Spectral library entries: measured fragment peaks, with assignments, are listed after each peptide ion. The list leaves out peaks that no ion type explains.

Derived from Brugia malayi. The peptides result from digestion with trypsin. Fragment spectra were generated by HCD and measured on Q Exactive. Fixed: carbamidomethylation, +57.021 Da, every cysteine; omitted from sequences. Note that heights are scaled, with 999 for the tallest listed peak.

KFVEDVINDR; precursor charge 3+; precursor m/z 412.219
112.087	48	imm. R-NH3
120.080	999	imm. F
158.092	129	y1-NH3
175.118	398	y1
357.227	48	b3-H2O
375.237	45	b3
387.160	73	y3-NH3
404.187	354	y3
517.271	262	y4
619.305	154	b5
718.374	111	b6
Est. probability: 0.99

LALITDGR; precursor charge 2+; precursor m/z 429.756
112.087	54	imm. R-NH3
157.133	846	a2
158.092	213	y1-NH3
175.118	109	y1
185.128	800	b2
199.180	303	int. LI-CO
215.113	142	y2-NH3
215.138	48	int. IT
227.175	116	int. LI
232.140	999	y2
298.211	231	b3
330.140	50	y3-NH3
337.695	47	y6^2+
347.168	71	y3
448.213	679	y4
561.297	586	y5
674.381	708	y6
745.418	325	y7
Est. probability: 0.99